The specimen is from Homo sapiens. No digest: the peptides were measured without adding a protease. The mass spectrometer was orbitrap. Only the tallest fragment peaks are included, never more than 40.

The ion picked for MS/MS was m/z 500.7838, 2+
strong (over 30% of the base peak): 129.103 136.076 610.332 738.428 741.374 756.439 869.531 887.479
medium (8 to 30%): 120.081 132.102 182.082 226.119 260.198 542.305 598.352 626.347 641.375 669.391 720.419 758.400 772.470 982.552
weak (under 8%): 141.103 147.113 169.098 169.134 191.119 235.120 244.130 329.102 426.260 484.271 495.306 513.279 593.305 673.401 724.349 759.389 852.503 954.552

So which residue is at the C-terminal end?
L/I (leucine or isoleucine).

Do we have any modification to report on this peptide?
No, there is none to report.

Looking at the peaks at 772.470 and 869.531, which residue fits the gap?
That is a gap of 97.061, so it matches proline (P) (residue mass 97.053).

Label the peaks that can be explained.
y1+ 132.102
y2+ 260.198
y6+ 673.401
y7+ 772.470
y8+ 869.531
b4+ 484.271
b6+ 626.347
b7+ 741.374
y8-NH3+ 852.503
y8-H2O++ 426.260
b7-NH3+ 724.349
a6+ 598.352
int PVRAA 495.306
int PVRAAD 610.332

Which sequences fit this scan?
MPVRAADKL (confidence 99%)